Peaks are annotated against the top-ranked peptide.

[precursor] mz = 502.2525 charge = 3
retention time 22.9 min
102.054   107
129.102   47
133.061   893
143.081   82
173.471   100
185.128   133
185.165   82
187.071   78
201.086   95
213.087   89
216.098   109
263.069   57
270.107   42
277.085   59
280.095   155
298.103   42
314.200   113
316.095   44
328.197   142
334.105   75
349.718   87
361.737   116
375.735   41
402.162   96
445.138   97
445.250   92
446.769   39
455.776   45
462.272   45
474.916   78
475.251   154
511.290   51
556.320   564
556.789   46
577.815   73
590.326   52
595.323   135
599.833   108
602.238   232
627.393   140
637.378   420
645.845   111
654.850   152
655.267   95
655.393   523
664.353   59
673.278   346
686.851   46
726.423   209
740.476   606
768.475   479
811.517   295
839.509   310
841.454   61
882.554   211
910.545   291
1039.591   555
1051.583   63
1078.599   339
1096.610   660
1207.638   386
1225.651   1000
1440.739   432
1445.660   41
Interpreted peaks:
* 133.061 = y1
* 280.095 = y2
* 201.086 = b2
* 556.320 = b5
* 655.393 = b6
* 328.197 = b6^2+
* 768.475 = b7
* 839.509 = b8
* 910.545 = b9
* 455.776 = b9^2+
* 1039.591 = b10
* 1096.610 = b11
* 1225.651 = b12
* 686.851 = b13^2+
* 216.098 = y2-CH4SO
* 263.069 = y2-NH3
* 402.162 = y4-CH4SO
* 602.238 = y6-CH4SO
* 673.278 = y7-CH4SO
* 637.378 = b6-H2O
* 375.735 = b7-H2O^2+
* 446.769 = b9-H2O^2+
* 511.290 = b10-H2O^2+
* 1078.599 = b11-H2O
* 1207.638 = b12-H2O
* 102.054 = a1
* 627.393 = a6
* 740.476 = a7
* 811.517 = a8
* 882.554 = a9
* 143.081 = int AA
* 185.128 = int IA
* 187.071 = int EG
* 277.085 = int EM[Oxidation]
* 316.095 = int GEM[Oxidation]-H2O
* 334.105 = int GEM[Oxidation]
Proposed sequence: EARAKVIAAEGEM[Oxidation]N (confidence 50%); or EARAKVLAAEGEM[Oxidation]N (confidence 50%)
Mass alone cannot separate the I and L versions.
Measured neutral mass: 1503.736 Da

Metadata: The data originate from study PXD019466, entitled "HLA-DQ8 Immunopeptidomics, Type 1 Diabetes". The sample material stems from Homo sapiens. Experimental condition: material: B lymphoblastoid cells (EBV-transformed), HLA-DQ8 immunopurified peptides; extract: anti-HLA-DQ immunoaffinity, acid elution. The analysis was done without digesting the sample with a protease. Which instrument? Orbitrap Fusion.